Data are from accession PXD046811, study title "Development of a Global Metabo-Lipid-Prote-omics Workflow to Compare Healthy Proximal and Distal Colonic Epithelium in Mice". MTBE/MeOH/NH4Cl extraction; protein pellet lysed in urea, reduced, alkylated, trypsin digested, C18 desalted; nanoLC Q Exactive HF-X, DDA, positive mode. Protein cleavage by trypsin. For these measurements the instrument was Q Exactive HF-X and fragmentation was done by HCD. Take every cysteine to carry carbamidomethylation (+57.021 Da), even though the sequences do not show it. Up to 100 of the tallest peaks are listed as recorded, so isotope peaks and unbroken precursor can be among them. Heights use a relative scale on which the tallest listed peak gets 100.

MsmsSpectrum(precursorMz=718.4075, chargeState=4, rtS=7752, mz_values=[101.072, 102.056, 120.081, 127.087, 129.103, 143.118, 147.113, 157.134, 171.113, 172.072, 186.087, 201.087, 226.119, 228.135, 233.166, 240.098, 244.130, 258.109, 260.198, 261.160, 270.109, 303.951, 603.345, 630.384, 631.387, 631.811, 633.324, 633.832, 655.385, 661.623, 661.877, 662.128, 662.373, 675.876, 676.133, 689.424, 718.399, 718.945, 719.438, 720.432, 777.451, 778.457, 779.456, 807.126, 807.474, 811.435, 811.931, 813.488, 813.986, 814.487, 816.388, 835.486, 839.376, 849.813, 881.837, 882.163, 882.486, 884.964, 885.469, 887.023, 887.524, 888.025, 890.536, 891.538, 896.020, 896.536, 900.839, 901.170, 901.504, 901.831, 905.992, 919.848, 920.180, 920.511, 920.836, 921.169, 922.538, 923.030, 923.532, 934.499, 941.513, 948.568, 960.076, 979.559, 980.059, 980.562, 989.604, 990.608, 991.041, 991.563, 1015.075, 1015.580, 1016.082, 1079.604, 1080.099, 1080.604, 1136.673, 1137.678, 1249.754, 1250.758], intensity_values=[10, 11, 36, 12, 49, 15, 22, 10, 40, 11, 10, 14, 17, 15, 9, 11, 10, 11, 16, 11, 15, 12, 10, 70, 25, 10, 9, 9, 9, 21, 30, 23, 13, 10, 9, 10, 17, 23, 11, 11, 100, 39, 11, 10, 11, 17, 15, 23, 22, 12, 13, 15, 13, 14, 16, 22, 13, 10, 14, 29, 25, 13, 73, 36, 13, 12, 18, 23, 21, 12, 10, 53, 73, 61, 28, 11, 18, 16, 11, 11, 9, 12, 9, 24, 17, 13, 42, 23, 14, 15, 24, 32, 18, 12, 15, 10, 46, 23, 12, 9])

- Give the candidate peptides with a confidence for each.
  LGGPQEEQIKNAIDKLFVLFGAEILK - 99%

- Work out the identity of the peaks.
  immonium Q = 101.072 | immonium E = 102.056 | immonium F = 120.081 | y1-H2O = 129.103 | a2 = 143.118 | y1 = 147.113 | b2 = 171.113 | int NA = 186.087 | int AE = 201.087 | int PQ = 226.119 | b3 = 228.135 | int LF-CO = 233.166 | int QE-H2O = 240.098 | int DK = 244.130 | int QE = 258.109 | y2 = 260.198 | int LF = 261.160 | y6 = 630.384 | y6 M+1 = 631.387 | b12(2+) = 633.324 | y23(4+) = 661.623 | y23(4+) M+1 = 661.877 | y23(4+) M+2 = 662.128 | y23(4+) M+3 = 662.373 | y24(4+) = 675.876 | y12(2+) = 689.424 | y7 = 777.451 | y7 M+1 = 778.457 | y7 M+2 = 779.456 | b15(2+) = 811.435 | b15(2+) M+1 = 811.931 | b8 = 839.376 | y23(3+) = 881.837 | y16-H2O(2+) = 887.023 | y16-H2O(2+) M+1 = 887.524 | y16-H2O(2+) M+2 = 888.025 | y8 = 890.536 | y8 M+1 = 891.538 | y16(2+) = 896.020 | y24(3+) = 900.839 | y24(3+) M+1 = 901.170 | y24(3+) M+2 = 901.504 | y24(3+) M+3 = 901.831 | y25(3+) = 919.848 | y25(3+) M+1 = 920.180 | y25(3+) M+2 = 920.511 | b17(2+) = 941.513 | y17(2+) = 960.076 | y9 = 989.604 | y9 M+1 = 990.608 | b18(2+) = 991.041 | y10 = 1136.673 | y10 M+1 = 1137.678 | y11 = 1249.754 | y11 M+1 = 1250.758